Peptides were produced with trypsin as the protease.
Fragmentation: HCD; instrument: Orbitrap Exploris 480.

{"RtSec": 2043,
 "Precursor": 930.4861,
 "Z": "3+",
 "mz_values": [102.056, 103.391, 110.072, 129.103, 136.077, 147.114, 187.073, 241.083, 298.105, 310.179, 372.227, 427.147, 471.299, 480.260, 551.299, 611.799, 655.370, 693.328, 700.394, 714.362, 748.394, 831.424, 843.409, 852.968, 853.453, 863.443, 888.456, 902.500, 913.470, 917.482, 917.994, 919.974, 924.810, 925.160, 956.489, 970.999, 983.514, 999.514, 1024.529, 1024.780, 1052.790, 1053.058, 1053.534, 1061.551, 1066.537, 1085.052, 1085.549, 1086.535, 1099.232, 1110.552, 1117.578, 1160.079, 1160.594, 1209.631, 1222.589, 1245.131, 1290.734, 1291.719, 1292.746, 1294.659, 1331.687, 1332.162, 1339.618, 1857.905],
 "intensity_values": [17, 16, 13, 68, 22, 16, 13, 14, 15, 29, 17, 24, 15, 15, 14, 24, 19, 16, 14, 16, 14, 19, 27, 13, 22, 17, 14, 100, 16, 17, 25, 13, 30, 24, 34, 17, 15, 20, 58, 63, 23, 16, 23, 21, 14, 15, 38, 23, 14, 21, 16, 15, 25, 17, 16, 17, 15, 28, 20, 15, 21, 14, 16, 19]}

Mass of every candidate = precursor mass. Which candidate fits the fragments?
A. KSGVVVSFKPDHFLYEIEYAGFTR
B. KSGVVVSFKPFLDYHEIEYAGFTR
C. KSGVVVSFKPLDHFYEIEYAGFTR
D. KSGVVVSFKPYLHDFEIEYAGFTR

Selected: B, KSGVVVSFKPFLDYHEIEYAGFTR. Matches (b and y ions) = 13 for A, 16 for B, 13 for C and 13 for D.

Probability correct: 0.99
Peak annotations: 480.260 [y4], 551.299 [y5], 714.362 [y6], 843.409 [y7], 956.489 [y8], 1085.549 [y9], 1222.589 [y10], 611.799 [y10^2], 693.328 [y11^2], 1857.905 [y15], 1110.552 [y18^2], 1160.079 [y19^2], 1209.631 [y20^2], 372.227 [b4], 471.299 [b5], 852.968 [b15^2], 917.482 [b16^2], 924.810 [parent-NH3^3], 102.056 [imm E], 110.072 [imm H], 136.077 [imm Y]